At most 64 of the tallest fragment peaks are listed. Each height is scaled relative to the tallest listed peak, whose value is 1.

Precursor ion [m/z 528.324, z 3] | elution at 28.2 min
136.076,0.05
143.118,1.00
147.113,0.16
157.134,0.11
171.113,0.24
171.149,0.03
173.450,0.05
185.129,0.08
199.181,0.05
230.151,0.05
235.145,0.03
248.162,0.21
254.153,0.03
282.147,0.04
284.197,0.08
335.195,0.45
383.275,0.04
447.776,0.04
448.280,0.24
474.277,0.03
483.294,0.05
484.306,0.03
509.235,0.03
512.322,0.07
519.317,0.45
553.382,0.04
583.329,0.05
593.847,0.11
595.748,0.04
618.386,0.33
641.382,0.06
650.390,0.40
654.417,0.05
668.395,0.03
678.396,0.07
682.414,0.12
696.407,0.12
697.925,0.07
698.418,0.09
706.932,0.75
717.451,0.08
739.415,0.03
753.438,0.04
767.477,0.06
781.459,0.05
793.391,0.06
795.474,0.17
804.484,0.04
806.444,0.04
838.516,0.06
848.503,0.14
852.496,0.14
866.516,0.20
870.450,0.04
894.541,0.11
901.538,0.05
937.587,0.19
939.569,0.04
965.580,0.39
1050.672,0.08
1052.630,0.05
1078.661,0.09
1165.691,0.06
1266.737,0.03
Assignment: GIILREPSVVAISTK (0.99)
PTMs: none
Chemical formula: C71H127N19O21
Calculated monoisotopic mass: 1581.9454 Da
Intensity explained: 77%
Bonds covered: 13 of 14
Protein's organism: Fusobacterium nucleatum
Precursor neutral mass: 1581.950 Da
Peak assignments:
143.118  a2
706.932  y13^2
519.317  y5
335.195  y3
650.390  y12^2
965.580  b9
618.386  y6
171.113  b2
448.280  y4
248.162  y2
866.516  b8
937.587  a9
147.113  y1
848.503  b8-H2O
682.414  b6
157.134  internal-AI-CO
593.847  y11^2
698.418  y13-NH3^2
284.197  b3
717.451  y7
185.129  internal-AI
512.322  internal-ILRE
697.925  y13-H2O^2
838.516  a8
641.382  y12-H2O^2
901.538  y9
230.151  y2-H2O
483.294  b9^2
383.275  internal-ILR
804.484  y8
553.382  b5
668.395  b13^2

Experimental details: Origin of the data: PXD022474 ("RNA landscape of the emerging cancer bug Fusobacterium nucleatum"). Organism(s): Fusobacterium nucleatum subsp. nucleatum ATCC 23726. Sample details: strain: ATCC 23726. Digestion enzyme: trypsin. Spectra were recorded on Orbitrap Fusion using HCD fragmentation.